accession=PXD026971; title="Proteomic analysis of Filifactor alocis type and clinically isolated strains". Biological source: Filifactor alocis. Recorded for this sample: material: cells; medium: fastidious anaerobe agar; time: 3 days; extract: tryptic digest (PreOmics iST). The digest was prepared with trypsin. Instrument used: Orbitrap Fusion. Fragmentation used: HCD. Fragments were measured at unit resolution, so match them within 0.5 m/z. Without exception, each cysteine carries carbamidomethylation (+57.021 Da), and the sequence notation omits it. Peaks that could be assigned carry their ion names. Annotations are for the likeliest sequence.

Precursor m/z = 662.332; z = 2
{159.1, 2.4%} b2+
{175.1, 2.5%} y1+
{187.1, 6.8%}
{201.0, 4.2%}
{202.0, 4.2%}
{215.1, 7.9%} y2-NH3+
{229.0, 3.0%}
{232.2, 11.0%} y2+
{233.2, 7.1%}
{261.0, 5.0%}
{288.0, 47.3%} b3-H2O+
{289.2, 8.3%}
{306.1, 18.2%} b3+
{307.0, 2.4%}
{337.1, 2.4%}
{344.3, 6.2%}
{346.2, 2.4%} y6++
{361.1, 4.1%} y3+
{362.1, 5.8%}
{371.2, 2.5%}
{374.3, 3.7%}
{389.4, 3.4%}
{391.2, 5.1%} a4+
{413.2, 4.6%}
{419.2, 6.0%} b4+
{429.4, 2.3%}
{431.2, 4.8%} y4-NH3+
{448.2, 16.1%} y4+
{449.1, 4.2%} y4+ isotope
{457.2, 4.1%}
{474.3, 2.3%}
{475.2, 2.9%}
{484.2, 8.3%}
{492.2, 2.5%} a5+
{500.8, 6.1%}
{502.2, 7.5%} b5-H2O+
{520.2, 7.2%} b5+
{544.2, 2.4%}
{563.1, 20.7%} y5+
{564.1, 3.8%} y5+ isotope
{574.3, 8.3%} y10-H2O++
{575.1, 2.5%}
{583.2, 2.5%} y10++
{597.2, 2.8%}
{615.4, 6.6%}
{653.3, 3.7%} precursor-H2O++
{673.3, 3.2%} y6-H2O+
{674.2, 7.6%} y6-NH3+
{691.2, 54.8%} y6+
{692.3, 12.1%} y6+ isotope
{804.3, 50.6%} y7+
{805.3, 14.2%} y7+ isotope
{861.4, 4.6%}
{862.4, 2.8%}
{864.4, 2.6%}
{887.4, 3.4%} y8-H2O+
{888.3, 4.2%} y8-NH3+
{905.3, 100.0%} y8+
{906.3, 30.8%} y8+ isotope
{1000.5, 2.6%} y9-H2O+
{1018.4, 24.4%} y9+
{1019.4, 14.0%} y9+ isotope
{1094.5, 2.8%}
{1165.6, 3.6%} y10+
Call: ASFLTIQDSEGR, 0.99
PTMs: none
Intensity explained: 81%
Cleavages seen: 10 of 11
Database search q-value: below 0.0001
Protein: Lysine--tRNA ligase (lysS, D6GRE2)
Residues: 78-89
Taxon: Filifactor alocis
Neutral mass: 1322.649 Da
Order not fixed by the main ion series: A1-S2